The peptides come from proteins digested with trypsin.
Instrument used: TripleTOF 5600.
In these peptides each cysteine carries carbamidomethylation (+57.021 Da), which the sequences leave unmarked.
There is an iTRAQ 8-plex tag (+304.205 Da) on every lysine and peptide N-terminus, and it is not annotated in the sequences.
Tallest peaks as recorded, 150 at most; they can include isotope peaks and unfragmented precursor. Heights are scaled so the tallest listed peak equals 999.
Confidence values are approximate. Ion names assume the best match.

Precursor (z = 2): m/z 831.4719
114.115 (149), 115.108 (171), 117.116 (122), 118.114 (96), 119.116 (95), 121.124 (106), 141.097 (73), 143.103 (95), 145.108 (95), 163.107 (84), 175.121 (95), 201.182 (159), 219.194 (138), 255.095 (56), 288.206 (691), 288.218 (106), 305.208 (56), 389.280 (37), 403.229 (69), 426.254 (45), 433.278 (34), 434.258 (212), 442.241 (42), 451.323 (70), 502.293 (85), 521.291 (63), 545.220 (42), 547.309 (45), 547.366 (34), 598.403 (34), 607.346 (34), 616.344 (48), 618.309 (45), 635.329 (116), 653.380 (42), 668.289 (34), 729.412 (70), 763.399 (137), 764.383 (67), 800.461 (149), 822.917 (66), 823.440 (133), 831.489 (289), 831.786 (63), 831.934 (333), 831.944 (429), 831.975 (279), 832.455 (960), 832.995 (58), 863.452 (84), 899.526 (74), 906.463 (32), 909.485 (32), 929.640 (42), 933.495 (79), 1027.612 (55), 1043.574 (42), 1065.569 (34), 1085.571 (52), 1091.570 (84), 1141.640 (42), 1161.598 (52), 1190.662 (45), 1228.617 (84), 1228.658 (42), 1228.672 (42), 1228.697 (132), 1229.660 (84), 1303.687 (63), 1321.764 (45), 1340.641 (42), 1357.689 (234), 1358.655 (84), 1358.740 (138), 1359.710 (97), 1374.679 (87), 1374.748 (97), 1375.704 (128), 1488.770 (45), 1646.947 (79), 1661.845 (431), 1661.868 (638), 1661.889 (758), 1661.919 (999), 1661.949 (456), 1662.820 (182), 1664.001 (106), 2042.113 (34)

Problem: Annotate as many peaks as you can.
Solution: 175.121 y1 +R, 288.206 y2 +L, 403.229 y3 +D, 502.293 y4 +V, 616.344 y5 +N, 729.412 y6 +L, 800.461 y7 +A, 899.526 y8 +V, 1141.640 y10 +NQ, 1228.658 y11 +S, 434.258 b1 +E, 521.291 b2 +S, 635.329 b3 +N, 763.399 b4 +Q, 933.495 b6 +VA, 618.309 b3-NH3, 1357.689 b10-NH3, 607.346 a3, 1661.919 precursor, 114.115 reporter ion, 115.108 reporter ion, 117.116 reporter ion, 118.114 reporter ion, 119.116 reporter ion

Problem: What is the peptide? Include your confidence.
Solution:
  ESNQVALNVDLR	0.99

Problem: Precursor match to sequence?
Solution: The calculated m/z comes out at 831.4598, for an error of +14.5 ppm.

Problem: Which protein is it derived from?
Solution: type I protein arginine methyltransferase (Ahy_A04g020799, A0A445DIK1), residues 60 to 71.